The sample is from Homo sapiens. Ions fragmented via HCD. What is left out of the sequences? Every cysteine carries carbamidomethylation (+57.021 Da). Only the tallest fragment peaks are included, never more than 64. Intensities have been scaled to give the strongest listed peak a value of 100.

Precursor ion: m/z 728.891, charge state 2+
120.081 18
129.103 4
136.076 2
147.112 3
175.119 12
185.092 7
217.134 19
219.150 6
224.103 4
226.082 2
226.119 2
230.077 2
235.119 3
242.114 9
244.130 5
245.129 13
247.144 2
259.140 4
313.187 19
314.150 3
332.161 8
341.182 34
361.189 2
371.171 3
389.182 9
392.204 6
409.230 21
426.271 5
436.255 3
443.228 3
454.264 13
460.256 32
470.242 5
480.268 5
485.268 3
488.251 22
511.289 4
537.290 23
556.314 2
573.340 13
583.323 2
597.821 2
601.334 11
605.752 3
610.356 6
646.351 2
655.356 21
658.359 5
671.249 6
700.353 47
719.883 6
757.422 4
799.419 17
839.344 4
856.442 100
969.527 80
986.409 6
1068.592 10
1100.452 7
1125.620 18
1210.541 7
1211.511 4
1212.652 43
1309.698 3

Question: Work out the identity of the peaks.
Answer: 175.119 is y1 +R, 409.230 is y3 +PH, 480.268 is y4 +A, 537.290 is y5 +G, 700.353 is y6 +Y, 799.419 is y7 +V, 856.442 is y8 +G, 969.527 is y9 +I, 485.268 is y9^2, 1068.592 is y10 +V, 1125.620 is y11 +G, 1212.652 is y12 +S, 1309.698 is y13 +P, 655.356 is y13^2, 245.129 is b2 +FP, 332.161 is b3 +S, 389.182 is b4 +G, 488.251 is b5 +V, 601.334 is b6 +I, 658.359 is b7 +G, 757.422 is b8 +V, 392.204 is y3-17, 597.821 is y12-18^2, 646.351 is y13-18^2, 314.150 is b3-18, 371.171 is b4-18, 470.242 is b5-18, 583.323 is b6-18, 217.134 is a2, 361.189 is a4, 460.256 is a5, 573.340 is a6, 719.883 is precursor-18^2, 185.092 is internal PS, 224.103 is internal PSG-18, 226.119 is internal GAP, 235.119 is internal PH, 242.114 is internal PSG, 244.130 is internal SGV, 341.182 is internal PSGV, 454.264 is internal PSGVI, 511.289 is internal PSGVIG, 120.081 is imm. F, 136.076 is imm. Y

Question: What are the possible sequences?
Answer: {"FPSGVIGVYGAPHR": 0.99}

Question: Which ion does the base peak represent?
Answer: Peak m/z 856.442 -> y8: the last 8 residues (GVYGAPHR), charge 1+.

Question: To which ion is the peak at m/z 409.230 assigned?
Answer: m/z 409.230 is labelled y3, which refers to the last 3 residues (PHR), charge 1+.

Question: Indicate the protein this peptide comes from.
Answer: Doublecortin domain-containing protein 2B (DCDC2B, A2VCK2), residues 281 to 294.